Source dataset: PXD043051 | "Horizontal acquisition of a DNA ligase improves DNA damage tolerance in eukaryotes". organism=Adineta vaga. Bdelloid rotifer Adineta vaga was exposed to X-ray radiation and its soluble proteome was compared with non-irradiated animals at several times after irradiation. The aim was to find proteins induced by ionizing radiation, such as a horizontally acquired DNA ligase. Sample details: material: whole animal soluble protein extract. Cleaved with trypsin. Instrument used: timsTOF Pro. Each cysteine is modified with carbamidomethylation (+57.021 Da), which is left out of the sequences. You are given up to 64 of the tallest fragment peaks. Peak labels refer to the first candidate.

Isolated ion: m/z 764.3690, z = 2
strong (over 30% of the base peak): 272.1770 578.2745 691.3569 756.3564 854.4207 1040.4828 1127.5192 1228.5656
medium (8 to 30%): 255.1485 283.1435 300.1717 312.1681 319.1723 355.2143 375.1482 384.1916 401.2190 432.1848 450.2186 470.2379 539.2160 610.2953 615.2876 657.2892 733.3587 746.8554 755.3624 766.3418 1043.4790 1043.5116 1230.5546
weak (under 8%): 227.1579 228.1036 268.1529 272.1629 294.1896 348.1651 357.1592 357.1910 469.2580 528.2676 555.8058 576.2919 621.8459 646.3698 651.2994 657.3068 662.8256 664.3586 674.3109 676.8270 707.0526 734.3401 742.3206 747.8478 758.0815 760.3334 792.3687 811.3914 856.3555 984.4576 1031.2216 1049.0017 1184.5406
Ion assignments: 272.1770 -> a2; 300.1717 -> b2; 319.1723 -> y3; 401.2190 -> b3; 450.2186 -> y4; 470.2379 -> b4-H2O; 578.2745 -> y5; 674.3109 -> b6; 691.3569 -> y6; 755.3624 -> precursor-H2O 2+; 854.4207 -> y7; 1040.4828 -> y9; 1127.5192 -> y10; 1228.5656 -> y11
Sequence: WITSGEYIQMSGR (0.99)
Mass error: +3.1 ppm | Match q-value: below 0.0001 | Precursor neutral mass: 1526.723 Da | Order not fixed by the main ion series: W1-I2, G5-E6, S11-R13